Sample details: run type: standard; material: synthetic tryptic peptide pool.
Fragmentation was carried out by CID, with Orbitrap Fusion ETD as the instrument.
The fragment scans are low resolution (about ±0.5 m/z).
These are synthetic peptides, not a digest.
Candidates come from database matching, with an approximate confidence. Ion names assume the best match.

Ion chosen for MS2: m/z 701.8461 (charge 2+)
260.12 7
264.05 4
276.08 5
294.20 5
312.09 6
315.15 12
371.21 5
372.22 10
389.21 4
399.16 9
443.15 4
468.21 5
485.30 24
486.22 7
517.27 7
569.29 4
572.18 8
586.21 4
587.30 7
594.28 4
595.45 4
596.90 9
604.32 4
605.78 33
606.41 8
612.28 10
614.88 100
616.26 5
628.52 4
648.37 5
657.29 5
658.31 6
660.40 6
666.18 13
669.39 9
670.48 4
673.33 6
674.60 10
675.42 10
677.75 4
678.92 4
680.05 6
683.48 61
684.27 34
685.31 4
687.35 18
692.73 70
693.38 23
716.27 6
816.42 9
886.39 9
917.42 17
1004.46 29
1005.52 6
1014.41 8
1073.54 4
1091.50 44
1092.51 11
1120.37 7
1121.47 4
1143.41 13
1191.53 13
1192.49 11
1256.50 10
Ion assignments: 260.12 y2; 389.21 y3; 517.27 y4; 687.35 y6; 816.42 y7; 917.42 y8; 1004.46 y9; 1091.50 y10; 614.88 y11²⁺; 658.31 y12²⁺; 312.09 b3; 399.16 b4; 587.30 b6; 716.27 b7; 886.39 b9; 1014.41 b10; 1143.41 b11; 1256.50 b12; 372.22 y3-NH3; 612.28 y5-H2O; 669.39 y6-H2O; 1073.54 y10-H2O; 605.78 y11-H2O²⁺; 468.21 b5-H2O; 569.29 b6-H2O; 692.73 prec-H2O²⁺; 670.48 y6-H2O+i; 1005.52 y9+i; 1092.51 y10+i
Proposed peptide: SSHSSTEGLQELK
Confidence: 99%
Molecular formula: C57H95N17O24 | Explained intensity: 58% | Neutral mass: 1401.678 Da | Termini: one end was not made by the enzyme